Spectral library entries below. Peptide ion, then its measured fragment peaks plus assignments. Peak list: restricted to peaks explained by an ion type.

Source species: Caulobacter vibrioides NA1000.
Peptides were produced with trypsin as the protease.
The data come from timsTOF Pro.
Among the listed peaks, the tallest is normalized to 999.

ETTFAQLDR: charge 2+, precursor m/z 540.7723
314.138, 151 b3-H2O
375.200, 96 y6^2+
403.226, 183 y3
461.204, 120 b4-H2O
531.286, 351 y4
532.254, 183 precursor-NH3^2+
585.301, 182 y5-NH3
602.328, 999 y5
749.396, 467 y6
850.437, 641 y7
951.487, 415 y8
Estimated confidence: high

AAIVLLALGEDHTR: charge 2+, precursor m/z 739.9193
256.165, 539 b3
327.239, 444 a4
355.235, 460 b4
397.279, 436 int. AIVL
468.317, 412 b5
634.420, 301 b7-H2O
668.889, 706 y12^2+
714.317, 507 y6
747.519, 278 b8-H2O
827.395, 999 y7
898.435, 143 y8
1011.514, 650 y9
1124.616, 174 y10
Estimated confidence: high